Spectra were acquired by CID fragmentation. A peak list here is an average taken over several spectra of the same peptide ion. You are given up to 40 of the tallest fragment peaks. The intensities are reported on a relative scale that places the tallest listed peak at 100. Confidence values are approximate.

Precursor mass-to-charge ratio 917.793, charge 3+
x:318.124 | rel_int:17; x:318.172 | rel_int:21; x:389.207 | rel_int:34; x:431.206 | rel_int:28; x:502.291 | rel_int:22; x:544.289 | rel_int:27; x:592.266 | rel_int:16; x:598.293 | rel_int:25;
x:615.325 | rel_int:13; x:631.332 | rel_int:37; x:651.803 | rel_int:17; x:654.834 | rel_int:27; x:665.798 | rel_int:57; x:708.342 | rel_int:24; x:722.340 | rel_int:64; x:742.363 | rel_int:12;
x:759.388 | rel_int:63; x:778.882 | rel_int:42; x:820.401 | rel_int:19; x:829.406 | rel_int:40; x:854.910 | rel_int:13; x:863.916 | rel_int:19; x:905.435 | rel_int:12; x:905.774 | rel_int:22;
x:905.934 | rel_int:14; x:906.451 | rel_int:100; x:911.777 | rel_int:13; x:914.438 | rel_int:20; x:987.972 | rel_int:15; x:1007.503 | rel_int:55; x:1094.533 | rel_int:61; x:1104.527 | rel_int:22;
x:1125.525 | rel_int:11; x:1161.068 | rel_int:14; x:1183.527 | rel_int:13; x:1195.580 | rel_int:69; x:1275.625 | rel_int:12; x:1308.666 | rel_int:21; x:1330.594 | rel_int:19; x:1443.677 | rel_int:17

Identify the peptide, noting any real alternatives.
TTDLIAMNHADFIITSTFQEIAGNK
Confidence in the match: secure, 99%

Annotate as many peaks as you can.
318.124 -> b3; 318.172 -> y3; 389.207 -> y4; 431.206 -> b4; 502.291 -> y5; 544.289 -> b5; 592.266 -> b11(2+); 598.293 -> y11(2+); 615.325 -> b6; 631.332 -> y6; 654.834 -> y12(2+); 665.798 -> b12(2+); 722.340 -> b13(2+); 742.363 -> y7-NH3; 759.388 -> y7; 778.882 -> b14(2+); 820.401 -> b15-H2O(2+); 829.406 -> b15(2+); 863.916 -> b16-H2O(2+); 906.451 -> y8; 911.777 -> precursor-H2O(3+); 914.438 -> b17-H2O(2+); 987.972 -> b18-H2O(2+); 1007.503 -> y9; 1094.533 -> y10; 1104.527 -> y20(2+); 1125.525 -> b20(2+); 1161.068 -> y21(2+); 1183.527 -> b11; 1195.580 -> y11; 1308.666 -> y12; 1330.594 -> b12; 1443.677 -> b13

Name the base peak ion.
That peak, m/z 906.451, is y8: the last 8 residues (FQEIAGNK), charge 1+.

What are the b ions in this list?
b3, b4, b5, b6, b11, b12, b13, b14, b15 and b20.

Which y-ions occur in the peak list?
y3, y4, y5, y6, y7, y8, y9, y10, y11, y12, y20 and y21.

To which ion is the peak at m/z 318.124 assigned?
m/z 318.124: b3, the first 3 residues (TTD), charge 1+.